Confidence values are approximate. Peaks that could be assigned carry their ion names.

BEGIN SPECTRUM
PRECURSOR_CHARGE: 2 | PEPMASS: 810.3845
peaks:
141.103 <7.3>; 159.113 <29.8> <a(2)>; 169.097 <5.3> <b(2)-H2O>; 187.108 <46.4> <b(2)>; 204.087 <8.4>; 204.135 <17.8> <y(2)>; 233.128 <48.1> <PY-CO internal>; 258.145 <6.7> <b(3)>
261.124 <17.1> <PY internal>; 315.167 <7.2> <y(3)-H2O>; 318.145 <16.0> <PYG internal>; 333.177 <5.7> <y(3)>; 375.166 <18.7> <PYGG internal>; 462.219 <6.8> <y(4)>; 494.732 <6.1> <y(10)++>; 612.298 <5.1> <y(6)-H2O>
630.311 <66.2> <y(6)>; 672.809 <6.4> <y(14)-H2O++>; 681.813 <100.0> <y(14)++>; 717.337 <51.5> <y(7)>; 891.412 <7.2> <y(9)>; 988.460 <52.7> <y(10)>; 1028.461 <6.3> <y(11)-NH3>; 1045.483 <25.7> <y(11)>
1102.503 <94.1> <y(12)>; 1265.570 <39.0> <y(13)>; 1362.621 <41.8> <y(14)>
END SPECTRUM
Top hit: SVAPYGGPSSSPAEEGK (0.99)
PTMs: none
Molecular formula: C69H106N18O27
Theoretical neutral mass: 1618.7475 Da
Precursor error: +4.3 ppm
Matched intensity: 98%
Bonds covered: 12 of 16
Source protein: Nidogen-1 (Nid1, P10493)
Precursor neutral mass: 1618.754 Da
Residues whose order the peaks leave open: S1-V2, P12-A13, G16-K17

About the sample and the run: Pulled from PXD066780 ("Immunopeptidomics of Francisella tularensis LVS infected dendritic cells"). Was there a digestion step? No, the peptides were measured without protease treatment. Mass spectrometer: Q Exactive.